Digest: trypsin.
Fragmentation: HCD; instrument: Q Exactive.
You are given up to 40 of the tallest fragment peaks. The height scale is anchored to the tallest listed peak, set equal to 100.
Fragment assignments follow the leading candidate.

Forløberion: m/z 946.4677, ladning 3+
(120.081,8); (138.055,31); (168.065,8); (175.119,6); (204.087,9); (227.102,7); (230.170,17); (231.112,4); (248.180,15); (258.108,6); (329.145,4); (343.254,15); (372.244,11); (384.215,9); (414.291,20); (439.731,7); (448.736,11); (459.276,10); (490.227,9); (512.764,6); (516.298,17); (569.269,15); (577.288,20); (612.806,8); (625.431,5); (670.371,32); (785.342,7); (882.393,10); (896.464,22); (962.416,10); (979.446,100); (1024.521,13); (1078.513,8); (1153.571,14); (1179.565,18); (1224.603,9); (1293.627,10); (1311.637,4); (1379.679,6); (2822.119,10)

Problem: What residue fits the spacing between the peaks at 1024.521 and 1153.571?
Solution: With a residue mass of 129.043, glutamate (E) matches the gap of 129.050.

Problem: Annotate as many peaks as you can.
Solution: 120.081 is imm F, 175.119 is y1, 227.102 is internal PE, 230.170 is tag ion, 258.108 is internal EQ, 329.145 is internal QEA, 372.244 is b2, 459.276 is b3, 490.227 is y9^2, 516.298 is b4, 569.269 is y5, 670.371 is b6, 785.342 is y7, 882.393 is y8, 896.464 is b8, 962.416 is y9-NH3, 979.446 is y9, 1024.521 is b9, 1078.513 is y10, 1153.571 is b10, 1179.565 is y11, 1224.603 is b11, 1293.627 is b12-H2O, 1311.637 is b12, 1379.679 is y13

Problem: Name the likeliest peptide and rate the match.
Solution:
1. (tmt)-AASGPGPEQEASFTVTVPPSEGSSYR, confident

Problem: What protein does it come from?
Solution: Basement membrane-specific heparan sulfate proteoglycan core protein (HSPG2, P98160), residues 2993 to 3018.

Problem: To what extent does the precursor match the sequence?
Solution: The deviation from the calculated m/z of 946.4646 is +3.3 ppm.

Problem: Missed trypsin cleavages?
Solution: None were missed.

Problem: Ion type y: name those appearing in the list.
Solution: y1, y5, y7, y8, y9, y10, y11 and y13.